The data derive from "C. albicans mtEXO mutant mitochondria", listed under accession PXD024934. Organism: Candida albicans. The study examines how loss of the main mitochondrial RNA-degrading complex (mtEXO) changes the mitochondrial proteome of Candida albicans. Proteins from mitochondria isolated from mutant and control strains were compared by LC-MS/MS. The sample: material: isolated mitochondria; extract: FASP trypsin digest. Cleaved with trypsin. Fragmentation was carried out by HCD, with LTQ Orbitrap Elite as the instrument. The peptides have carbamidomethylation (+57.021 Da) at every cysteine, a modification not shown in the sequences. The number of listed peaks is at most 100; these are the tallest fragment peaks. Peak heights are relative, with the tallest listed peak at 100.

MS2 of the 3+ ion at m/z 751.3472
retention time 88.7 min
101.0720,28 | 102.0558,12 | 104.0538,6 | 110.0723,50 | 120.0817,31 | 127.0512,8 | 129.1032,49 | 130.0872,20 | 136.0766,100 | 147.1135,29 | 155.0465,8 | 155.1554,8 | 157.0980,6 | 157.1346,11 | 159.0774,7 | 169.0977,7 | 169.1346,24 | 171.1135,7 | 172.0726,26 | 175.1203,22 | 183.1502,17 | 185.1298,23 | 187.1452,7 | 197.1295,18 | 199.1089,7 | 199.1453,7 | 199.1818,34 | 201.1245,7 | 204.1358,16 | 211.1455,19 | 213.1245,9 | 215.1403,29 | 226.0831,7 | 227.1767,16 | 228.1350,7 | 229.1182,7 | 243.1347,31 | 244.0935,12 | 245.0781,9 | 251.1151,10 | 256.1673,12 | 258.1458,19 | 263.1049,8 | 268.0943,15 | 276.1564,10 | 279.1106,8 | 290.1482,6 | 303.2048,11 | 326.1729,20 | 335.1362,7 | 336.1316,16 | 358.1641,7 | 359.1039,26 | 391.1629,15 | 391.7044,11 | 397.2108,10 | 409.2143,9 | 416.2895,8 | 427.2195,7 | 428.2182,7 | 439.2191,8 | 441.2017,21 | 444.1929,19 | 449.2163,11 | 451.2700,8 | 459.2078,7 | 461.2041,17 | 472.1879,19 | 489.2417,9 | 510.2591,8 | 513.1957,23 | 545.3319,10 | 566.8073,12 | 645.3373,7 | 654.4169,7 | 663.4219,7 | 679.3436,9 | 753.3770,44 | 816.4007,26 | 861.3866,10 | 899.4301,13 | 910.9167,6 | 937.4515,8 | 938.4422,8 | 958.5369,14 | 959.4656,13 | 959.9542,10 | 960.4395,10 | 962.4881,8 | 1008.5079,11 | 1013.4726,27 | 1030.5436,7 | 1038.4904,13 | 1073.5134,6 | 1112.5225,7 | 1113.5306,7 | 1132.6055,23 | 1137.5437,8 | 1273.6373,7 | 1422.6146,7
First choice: GNYPVEAVSMMHNTCLTAEK (0.90)
Mods: only the fixed ones; Formula: C94H150N26O32S3; Theoretical neutral mass: 2251.0072 Da; Mass error: +5.6 ppm; Cleavages seen: 8 of 19; From protein: Pyruvate kinase (CDC19, P46614); Organism: Candida albicans; Observed mass: 2251.020 Da; Order taken from the database: G1-N2, E6-V8, S9-M11, H12-A18
Ion assignments: 136.0766: immonium Y | 110.0723: immonium H | 129.1032: y1-H2O | 147.1135: y1 | 172.0726: b2 | 326.1729: int(PVE) | 130.0872: y1-NH3 | 258.1458: y2-H2O | 959.4656: y17++ | 899.4301: b9-H2O | 102.0558: immonium E | 397.2108: int(PVEA) | 861.3866: y15++ | 276.1564: y2 | 155.0465: b2-NH3 | 335.1362: b3 | 1422.6146: y12 | 104.0538: immonium M | 1073.5134: y9 | 910.9167: y16++